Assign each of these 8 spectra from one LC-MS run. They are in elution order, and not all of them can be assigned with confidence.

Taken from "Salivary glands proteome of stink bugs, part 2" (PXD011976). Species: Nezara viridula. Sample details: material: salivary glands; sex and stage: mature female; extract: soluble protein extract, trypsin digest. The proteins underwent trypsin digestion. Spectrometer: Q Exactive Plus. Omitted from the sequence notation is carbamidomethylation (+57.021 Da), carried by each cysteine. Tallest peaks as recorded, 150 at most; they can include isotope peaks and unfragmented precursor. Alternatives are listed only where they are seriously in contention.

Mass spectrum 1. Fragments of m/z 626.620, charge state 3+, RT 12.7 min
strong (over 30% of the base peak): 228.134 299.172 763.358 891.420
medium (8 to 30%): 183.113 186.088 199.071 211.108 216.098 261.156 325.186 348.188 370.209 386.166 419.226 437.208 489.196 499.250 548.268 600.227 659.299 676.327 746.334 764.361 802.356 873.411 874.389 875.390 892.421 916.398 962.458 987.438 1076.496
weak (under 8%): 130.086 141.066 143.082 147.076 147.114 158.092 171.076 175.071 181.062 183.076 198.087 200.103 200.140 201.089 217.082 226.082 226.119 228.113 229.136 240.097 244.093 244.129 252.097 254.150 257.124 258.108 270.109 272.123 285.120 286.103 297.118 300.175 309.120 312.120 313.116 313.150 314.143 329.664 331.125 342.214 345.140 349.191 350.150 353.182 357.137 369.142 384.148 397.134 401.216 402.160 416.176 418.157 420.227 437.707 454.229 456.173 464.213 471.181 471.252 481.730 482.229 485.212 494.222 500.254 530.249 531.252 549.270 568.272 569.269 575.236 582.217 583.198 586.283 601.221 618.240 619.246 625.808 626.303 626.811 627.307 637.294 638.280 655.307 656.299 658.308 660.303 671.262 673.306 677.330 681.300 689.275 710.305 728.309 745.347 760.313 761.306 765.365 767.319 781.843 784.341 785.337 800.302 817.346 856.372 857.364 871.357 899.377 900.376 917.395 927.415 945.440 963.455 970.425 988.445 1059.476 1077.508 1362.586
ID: none found

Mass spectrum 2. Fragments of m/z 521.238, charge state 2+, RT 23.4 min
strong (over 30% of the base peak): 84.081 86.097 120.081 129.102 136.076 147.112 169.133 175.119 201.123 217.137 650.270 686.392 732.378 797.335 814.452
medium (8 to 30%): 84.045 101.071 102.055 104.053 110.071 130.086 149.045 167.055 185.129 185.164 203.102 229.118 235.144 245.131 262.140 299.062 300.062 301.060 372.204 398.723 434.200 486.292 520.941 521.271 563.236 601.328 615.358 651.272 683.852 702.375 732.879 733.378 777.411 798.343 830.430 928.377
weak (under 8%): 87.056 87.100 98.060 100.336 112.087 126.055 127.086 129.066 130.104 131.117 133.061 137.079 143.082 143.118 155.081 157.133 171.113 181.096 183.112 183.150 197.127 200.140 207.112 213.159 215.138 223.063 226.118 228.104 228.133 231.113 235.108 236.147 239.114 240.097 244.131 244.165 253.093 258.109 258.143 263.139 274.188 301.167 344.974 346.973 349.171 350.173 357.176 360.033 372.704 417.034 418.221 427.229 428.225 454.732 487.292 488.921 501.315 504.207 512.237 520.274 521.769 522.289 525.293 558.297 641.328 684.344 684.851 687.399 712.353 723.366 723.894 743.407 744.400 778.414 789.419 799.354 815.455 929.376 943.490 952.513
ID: LMFSEGSDR
Assignment confidence: 0.95
Modifications: none
What each peak is: 175.119 (y1+), 434.200 (y4+), 563.236 (y5+), 650.270 (y6+), 797.335 (y7+), 928.377 (y8+), 245.131 (b2+), 217.137 (a2+), 512.237 (p-H2O++), 84.045 (immonium E-H2O), 86.097 (immonium L/I), 102.055 (immonium E), 104.053 (immonium M), 112.087 (immonium R-NH3), 120.081 (immonium F), 87.100 (immonium L/I 13C), 651.272 (y6+ 13C), 798.343 (y7+ 13C), 799.354 (y7+ 13C2), 929.376 (y8+ 13C)
Apparently also in the isolation window: VREMVEQANNLVR, 3+, precursor 519.94. Ions: 274.188 (y2+), 501.315 (y4+), 615.358 (y5+), 686.392 (y6+), 814.452 (y7+), 943.490 (y8+)

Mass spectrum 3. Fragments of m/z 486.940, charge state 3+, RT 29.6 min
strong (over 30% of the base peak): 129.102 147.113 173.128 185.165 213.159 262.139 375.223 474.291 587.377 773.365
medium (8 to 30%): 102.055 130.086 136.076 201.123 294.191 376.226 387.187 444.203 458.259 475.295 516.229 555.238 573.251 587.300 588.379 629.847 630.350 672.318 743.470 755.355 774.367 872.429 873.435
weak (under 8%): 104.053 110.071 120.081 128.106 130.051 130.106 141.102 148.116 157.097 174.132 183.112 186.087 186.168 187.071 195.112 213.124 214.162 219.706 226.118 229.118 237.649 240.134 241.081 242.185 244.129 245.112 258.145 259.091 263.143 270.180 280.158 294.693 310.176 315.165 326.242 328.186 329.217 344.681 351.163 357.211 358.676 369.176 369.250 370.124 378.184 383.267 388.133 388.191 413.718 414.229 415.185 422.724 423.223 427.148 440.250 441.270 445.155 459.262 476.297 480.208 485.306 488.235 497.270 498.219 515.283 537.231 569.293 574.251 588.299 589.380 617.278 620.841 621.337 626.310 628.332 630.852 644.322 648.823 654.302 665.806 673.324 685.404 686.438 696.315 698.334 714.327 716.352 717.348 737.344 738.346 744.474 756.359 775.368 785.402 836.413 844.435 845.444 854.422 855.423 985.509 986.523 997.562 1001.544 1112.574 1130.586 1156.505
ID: no peptide assigned

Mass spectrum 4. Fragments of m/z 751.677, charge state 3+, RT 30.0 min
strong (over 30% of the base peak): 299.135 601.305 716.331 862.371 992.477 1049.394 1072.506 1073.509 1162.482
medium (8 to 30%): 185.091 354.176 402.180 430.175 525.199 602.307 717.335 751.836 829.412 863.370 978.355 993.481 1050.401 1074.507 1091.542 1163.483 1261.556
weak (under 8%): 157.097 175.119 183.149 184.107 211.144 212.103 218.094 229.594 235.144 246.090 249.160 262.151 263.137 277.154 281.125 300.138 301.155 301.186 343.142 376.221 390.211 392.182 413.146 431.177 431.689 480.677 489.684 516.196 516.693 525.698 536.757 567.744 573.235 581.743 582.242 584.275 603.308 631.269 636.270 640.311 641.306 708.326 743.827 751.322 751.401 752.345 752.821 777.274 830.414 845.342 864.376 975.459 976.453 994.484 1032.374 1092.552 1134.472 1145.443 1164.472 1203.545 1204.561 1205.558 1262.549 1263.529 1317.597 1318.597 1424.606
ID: no reliable match

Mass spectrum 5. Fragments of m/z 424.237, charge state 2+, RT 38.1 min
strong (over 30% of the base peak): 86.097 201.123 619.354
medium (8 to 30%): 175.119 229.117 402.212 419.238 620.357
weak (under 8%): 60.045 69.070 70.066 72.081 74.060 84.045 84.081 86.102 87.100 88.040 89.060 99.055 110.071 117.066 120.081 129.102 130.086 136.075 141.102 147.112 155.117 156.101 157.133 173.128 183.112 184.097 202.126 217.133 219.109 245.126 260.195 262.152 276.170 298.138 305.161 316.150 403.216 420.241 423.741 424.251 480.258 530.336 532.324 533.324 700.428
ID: DISLPFR
Assignment confidence: 0.65
What each peak is: 175.119 (y1+), 419.238 (y3+), 532.324 (y4+), 619.354 (y5+), 229.117 (b2+), 316.150 (b3+), 305.161 (y2-NH3+), 402.212 (y3-NH3+), 298.138 (b3-H2O+), 88.040 (a1+), 201.123 (a2+), 217.133 (int(PF-CO)), 245.126 (int(PF)), 60.045 (immonium S), 70.066 (immonium P), 86.097 (immonium L/I), 120.081 (immonium F), 87.100 (immonium L/I 13C), 202.126 (a2+ 13C), 403.216 (y3-NH3+ 13C), 420.241 (y3+ 13C), 533.324 (y4+ 13C), 620.357 (y5+ 13C)

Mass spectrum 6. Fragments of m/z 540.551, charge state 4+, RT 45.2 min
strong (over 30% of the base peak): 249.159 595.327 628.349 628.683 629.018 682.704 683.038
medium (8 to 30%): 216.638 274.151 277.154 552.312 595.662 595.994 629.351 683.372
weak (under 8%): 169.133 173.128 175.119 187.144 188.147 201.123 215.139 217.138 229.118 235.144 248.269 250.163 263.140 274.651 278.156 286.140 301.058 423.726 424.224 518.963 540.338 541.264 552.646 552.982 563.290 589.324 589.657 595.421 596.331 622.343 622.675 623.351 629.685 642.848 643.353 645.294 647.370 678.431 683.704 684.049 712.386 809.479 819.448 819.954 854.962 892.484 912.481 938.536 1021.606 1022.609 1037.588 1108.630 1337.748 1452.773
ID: LYVETIRPIVEAIDDTRR
Assignment confidence: 0.95
Modifications: none
What each peak is: 175.119 (y1+), 216.638 (y3++), 274.151 (y4++), 423.726 (y7++), 642.848 (y11++), 552.312 (y14+++), 892.484 (y15++), 595.327 (y15+++), 628.349 (y16+++), 682.704 (y17+++), 277.154 (b2+), 645.294 (y5-NH3+), 712.386 (y12-NH3++), 819.448 (y14-NH3++), 249.159 (a2+), 187.144 (int(TI-CO)), 201.123 (int(VE-CO)), 215.139 (int(TI)), 229.118 (int(VE)), 235.144 (int(YV-CO)), 263.140 (int(YV)), 188.147 (int(TI-CO) 13C), 217.138 (y3++ 13C), 250.163 (a2+ 13C), 274.651 (y4++ 13C), 278.156 (b2+ 13C), 424.224 (y7++ 13C), 552.646 (y14+++ 13C), 552.982 (y14+++ 13C2), 595.662 (y15+++ 13C), 595.994 (y15+++ 13C2), 596.331 (y15+++ 13C3), 628.683 (y16+++ 13C), 629.018 (y16+++ 13C2), 629.351 (y16+++ 13C3), 643.353 (y11++ 13C), 683.038 (y17+++ 13C), 683.372 (y17+++ 13C2), 683.704 (y17+++ 13C3), 819.954 (y14-NH3++ 13C)

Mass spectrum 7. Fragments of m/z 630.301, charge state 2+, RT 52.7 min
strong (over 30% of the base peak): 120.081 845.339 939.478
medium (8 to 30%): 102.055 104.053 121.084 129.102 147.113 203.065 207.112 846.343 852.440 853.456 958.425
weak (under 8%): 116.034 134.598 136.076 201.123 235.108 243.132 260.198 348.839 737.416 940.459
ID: (ac)-MFSDYSNILK
Assignment confidence: 0.85
Modifications: acetylation on the N-terminus
What each peak is: 147.113 (y1+), 260.198 (y2+), 737.416 (y6+), 852.440 (y7+), 939.478 (y8+), 129.102 (y1-H2O+), 203.065 (int(SD)), 207.112 (int(FS-CO)), 235.108 (int(FS)), 104.053 (immonium M), 120.081 (immonium F), 136.076 (immonium Y), 121.084 (immonium F 13C)

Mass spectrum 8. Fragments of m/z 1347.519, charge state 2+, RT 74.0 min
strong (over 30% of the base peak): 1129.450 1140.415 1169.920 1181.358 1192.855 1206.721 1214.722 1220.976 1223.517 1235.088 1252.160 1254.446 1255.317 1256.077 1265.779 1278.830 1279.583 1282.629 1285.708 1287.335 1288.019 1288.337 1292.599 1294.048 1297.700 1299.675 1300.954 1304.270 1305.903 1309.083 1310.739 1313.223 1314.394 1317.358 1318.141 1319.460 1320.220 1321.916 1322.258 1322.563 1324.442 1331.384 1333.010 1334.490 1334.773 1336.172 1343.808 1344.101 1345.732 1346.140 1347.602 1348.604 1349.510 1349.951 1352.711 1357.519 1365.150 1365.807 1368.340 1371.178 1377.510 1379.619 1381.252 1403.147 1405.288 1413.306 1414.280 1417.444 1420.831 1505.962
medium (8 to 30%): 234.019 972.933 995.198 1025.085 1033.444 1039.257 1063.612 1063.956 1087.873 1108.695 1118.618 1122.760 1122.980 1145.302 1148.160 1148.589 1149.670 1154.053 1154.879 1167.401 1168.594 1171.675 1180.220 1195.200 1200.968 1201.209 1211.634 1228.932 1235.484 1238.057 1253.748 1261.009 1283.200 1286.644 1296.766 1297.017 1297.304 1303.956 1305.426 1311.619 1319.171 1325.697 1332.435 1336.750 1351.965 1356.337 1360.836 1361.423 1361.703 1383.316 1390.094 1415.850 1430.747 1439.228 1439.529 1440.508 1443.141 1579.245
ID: unidentified